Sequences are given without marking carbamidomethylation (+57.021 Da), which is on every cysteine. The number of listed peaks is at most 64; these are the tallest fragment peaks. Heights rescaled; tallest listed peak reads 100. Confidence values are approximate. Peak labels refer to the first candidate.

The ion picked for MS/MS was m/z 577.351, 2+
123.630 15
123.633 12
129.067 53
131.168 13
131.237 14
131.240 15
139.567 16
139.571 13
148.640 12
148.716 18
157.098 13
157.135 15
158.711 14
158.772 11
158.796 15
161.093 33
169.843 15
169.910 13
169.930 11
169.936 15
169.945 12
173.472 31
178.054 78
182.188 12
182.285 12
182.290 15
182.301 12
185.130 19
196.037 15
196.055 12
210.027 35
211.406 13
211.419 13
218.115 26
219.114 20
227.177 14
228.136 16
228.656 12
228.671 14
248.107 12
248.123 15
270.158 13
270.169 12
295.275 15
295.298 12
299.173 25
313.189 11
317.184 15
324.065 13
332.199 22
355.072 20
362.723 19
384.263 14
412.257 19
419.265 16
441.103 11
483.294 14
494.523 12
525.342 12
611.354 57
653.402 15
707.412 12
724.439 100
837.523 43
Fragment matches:
| m/z | ion |
|---|---|
| 157.14 | a2 |
| 161.09 | y2 |
| 185.13 | b2 |
| 218.12 | y3 |
| 228.14 | GGI internal |
| 299.17 | b4 |
| 313.19 | IAQ internal |
| 317.18 | y4 |
| 384.26 | a5 |
| 412.26 | b5 |
| 483.29 | b6 |
| 611.35 | b7 |
| 707.41 | b8-NH3 |
| 724.44 | b8 |
| 837.52 | b9 |
Proposed peptides:
- LAGGIAQILVGAA - 99%
Modified residues: none; Calculated mass: 1152.6867 Da; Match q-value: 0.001; Precursor neutral mass: 1152.687 Da; Order not shown by the fragments: L1-A2

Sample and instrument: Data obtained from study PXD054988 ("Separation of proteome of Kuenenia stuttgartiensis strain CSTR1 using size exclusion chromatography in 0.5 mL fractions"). Species: Candidatus Kuenenia stuttgartensis. Conditions of this sample: run type: fraction series; strain: CSTR1; material: cell extract; extract: size exclusion fraction F18 (0.5 mL); fraction: F18. The digest was prepared with trypsin. Recorded with HCD fragmentation (instrument: Orbitrap Fusion).